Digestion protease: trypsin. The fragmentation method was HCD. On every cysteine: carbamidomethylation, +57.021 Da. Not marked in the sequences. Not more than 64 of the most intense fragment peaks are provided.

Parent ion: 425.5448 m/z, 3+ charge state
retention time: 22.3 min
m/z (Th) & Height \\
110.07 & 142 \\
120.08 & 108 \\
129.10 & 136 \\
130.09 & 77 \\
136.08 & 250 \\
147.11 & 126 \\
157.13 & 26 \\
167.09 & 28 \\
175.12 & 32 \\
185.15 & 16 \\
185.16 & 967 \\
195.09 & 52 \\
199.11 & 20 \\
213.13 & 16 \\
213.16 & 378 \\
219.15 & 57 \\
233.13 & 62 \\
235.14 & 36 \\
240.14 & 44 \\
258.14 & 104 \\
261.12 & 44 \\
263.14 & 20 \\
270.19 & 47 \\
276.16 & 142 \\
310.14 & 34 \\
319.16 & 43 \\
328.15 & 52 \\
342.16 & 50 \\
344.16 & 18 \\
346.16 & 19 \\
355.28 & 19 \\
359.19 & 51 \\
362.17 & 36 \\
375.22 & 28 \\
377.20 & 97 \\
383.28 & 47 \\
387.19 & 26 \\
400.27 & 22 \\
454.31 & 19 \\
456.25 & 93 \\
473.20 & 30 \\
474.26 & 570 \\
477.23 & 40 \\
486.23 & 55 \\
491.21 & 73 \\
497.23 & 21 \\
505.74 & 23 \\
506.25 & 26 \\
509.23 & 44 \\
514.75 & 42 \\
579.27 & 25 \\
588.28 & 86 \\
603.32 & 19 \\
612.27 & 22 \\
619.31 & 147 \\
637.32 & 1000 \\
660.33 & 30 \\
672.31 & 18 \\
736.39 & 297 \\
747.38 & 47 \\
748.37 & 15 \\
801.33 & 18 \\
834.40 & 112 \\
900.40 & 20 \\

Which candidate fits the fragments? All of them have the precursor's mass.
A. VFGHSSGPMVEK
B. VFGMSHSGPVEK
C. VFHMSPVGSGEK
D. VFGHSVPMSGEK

Answer: A
b and y ion matches: 12 for A, 8 for B, 6 for C and 8 for D.

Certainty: confident, 99%
Marked peaks: 147.11 = y1, 276.16 = y2, 375.22 = y3, 603.32 = y5, 660.33 = y6, 747.38 = y7, 834.40 = y8, 486.23 = y9 2+, 514.75 = y10 2+, 588.28 = y11 2+, 672.31 = b7, 900.40 = b9, 129.10 = y1-H2O, 130.09 = y1-NH3, 258.14 = y2-H2O, 477.23 = y9-H2O 2+, 505.74 = y10-H2O 2+, 579.27 = y11-H2O 2+, 219.15 = a2, 342.16 = int FGH, 110.07 = immonium H, 120.08 = immonium F